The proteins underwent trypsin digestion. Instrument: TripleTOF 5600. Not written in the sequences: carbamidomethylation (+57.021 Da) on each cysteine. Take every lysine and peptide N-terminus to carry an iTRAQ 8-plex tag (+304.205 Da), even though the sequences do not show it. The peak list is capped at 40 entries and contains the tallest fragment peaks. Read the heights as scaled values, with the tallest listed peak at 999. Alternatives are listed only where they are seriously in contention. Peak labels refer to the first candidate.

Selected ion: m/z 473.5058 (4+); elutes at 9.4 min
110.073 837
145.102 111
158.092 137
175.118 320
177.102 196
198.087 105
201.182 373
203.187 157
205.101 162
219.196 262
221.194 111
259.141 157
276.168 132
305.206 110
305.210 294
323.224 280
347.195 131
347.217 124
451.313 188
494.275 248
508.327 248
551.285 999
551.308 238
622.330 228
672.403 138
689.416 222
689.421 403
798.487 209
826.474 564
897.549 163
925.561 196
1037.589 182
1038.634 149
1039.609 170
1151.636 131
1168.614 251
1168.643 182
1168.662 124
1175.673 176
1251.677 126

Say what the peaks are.
175.118,y1+ +R
276.168,y2+ +T
494.275,y4+ +FA
551.285,y5+ +G
622.330,y6+ +A
689.421,b3+ +LRD
826.474,b4+ +H
925.561,b5+ +V
1168.643,b7+ +EN
158.092,y1-NH3+
259.141,y2-NH3+
672.403,b3-NH3+
1251.677,b8-H2O+
798.487,a4+
110.073,H immonium
305.210,cleaved tag

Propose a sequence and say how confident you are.
LRDHVENTAGFATR [99%]

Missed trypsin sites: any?
missed=1; after R2.

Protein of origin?
ATP-dependent RNA helicase (Ahy_A08g041084, A0A445C1K7), residues 396 to 409 (not unique: other genes encoding it, 2).

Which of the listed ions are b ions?
b3, b4, b5 and b7.

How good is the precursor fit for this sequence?
The calculated m/z comes out at 473.5076, for an error of -3.9 ppm.